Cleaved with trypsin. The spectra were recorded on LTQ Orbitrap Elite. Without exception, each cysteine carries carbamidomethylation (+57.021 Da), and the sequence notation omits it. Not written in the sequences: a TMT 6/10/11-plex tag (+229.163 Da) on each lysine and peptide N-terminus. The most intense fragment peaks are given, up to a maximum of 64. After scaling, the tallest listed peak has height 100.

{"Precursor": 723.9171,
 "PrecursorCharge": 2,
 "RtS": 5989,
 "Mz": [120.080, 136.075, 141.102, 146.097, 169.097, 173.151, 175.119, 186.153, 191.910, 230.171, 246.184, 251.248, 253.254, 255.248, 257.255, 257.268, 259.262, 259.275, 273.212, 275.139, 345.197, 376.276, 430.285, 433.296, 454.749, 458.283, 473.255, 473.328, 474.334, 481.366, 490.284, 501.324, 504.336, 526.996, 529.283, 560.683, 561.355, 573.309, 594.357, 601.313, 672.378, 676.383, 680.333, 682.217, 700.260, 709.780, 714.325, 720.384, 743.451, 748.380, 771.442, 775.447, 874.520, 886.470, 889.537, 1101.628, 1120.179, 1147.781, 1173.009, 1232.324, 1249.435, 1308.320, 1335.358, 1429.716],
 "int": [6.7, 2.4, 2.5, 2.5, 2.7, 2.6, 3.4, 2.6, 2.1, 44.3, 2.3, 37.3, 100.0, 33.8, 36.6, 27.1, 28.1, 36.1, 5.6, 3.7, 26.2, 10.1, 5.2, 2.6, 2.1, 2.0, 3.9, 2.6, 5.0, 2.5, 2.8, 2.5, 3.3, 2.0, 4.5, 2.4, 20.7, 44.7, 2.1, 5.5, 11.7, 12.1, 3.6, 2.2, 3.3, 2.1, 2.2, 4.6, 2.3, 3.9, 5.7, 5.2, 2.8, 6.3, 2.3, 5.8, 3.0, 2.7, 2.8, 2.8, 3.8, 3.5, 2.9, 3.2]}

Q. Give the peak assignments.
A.
| m/z | ion |
|---|---|
| 230.171 | tag ion |
| 345.197 | b1 |
| 376.276 | y1 |
| 430.285 | a2 |
| 433.296 | y2 |
| 458.283 | b2 |
| 504.336 | y3 |
| 561.355 | y4 |
| 573.309 | b3 |
| 672.378 | b4 |
| 676.383 | y5 |
| 743.451 | a5 |
| 771.442 | b5 |
| 775.447 | y6 |
| 874.520 | y7 |
| 886.470 | b6 |

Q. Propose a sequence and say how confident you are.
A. DIDVVN[+0.9840]GAGK [confident]

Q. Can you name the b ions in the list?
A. b1, b2, b3, b4, b5 and b6.

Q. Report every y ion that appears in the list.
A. y1, y2, y3, y4, y5, y6 and y7.

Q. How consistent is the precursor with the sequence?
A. The m/z should be 723.9139 in theory, so the error is +4.5 ppm.

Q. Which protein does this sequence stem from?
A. SWI/SNF-related matrix-associated actin-dependent regulator of chromatin subfamily A member 5 (MGAL_10B068114, A0A8B6BIV9), residues 397 to 406.